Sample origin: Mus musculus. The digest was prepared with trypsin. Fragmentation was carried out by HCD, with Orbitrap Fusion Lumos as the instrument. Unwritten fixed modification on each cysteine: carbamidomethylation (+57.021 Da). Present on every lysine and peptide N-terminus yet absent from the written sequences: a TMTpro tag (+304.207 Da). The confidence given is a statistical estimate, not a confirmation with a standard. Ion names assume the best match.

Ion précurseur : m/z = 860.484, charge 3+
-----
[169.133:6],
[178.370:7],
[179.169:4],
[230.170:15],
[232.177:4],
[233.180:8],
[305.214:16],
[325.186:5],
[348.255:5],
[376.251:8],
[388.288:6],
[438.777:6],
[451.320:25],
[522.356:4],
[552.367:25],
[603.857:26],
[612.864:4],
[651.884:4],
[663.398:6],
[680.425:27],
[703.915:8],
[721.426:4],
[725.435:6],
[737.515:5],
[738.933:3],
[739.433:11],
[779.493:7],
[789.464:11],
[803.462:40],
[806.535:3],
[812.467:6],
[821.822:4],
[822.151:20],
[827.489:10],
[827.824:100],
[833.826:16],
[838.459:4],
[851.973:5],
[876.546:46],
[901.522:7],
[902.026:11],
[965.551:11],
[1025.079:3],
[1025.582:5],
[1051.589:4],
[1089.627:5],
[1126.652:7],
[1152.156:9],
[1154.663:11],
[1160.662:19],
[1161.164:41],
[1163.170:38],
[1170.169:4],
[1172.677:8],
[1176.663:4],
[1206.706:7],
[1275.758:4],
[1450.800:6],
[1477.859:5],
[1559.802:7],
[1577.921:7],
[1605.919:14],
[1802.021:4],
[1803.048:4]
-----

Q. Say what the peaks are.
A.
- 305.21: cleaved tag
- 325.19: internal-QPV
- 438.78: y5++
- 451.32: y1
- 552.37: y2
- 603.86: b5-H3PO4++
- 663.40: y3-NH3
- 680.43: y3
- 703.92: b7-H3PO4++
- 737.52: b1
- 739.43: b8-H3PO4++
- 779.49: y4
- 803.46: b9-H3PO4++
- 806.54: b2-H3PO4
- 827.82: p-H3PO4+++
- 838.46: y12++
- 876.55: y5
- 901.52: b11-H3PO4++
- 902.03: b11-H3PO4++ M+1
- 965.55: b12-H3PO4++
- 1206.71: b5-H3PO4
- 1275.76: y9
- 1477.86: b8-H3PO4
- 1605.92: b9-H3PO4

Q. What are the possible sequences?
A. KS[+79.9663]REDLSAQPVQTK - almost certain, 98%

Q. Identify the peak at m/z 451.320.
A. The ion y1 accounts for m/z 451.320: the last residue (K), charge 1+.

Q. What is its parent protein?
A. Tight junction protein 1 (Tjp1, P39447), residues 616 to 629.